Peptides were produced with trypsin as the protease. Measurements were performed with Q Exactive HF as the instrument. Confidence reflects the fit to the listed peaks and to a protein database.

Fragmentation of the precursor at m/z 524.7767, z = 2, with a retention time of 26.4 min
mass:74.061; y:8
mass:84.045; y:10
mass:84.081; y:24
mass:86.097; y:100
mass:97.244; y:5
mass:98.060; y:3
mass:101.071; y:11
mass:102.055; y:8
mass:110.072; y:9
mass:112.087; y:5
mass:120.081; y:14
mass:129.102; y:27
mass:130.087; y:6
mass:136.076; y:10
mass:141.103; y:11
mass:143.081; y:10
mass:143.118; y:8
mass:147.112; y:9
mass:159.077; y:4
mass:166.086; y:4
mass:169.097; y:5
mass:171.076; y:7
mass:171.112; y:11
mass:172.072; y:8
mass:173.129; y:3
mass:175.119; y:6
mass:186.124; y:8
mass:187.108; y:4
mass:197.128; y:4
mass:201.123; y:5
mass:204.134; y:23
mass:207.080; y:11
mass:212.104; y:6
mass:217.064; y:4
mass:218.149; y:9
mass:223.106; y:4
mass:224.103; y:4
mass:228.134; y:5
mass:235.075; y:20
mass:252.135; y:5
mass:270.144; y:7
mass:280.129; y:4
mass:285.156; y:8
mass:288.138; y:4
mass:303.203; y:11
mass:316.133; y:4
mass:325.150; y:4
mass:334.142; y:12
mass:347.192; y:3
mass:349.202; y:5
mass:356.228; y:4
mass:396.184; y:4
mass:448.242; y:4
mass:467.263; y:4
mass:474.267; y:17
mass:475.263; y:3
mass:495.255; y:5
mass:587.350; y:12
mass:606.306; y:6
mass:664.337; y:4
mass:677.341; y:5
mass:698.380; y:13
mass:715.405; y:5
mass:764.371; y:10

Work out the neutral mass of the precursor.
Neutral mass = 2 × (m/z − 1.00728) = 1047.539 Da.

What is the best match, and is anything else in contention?
#1 M[Oxidation]SVQLGNVGK (confidence 99%)

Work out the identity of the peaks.
y1 147.112 | y2 204.134 | y3 303.203 | y5 474.267 | y6 587.350 | y7 715.405 | b2 235.075 | b3 334.142 | y1-H2O 129.102 | y1-NH3 130.087 | y2-H2O 186.124 | y2-NH3 187.108 | y7-NH3 698.380 | b2-CH4SO 171.076 | b2-H2O 217.064 | b3-CH4SO 270.144 | b3-H2O 316.133 | a2 207.080 | internal-LG-CO 143.118 | internal-LG 171.112 | internal-GN 172.072 | internal-VQ 228.134 | internal-LGN 285.156 | imm. Q-NH3 84.045 | imm. K-NH3 84.081 | imm. L/I 86.097 | imm. Q 101.071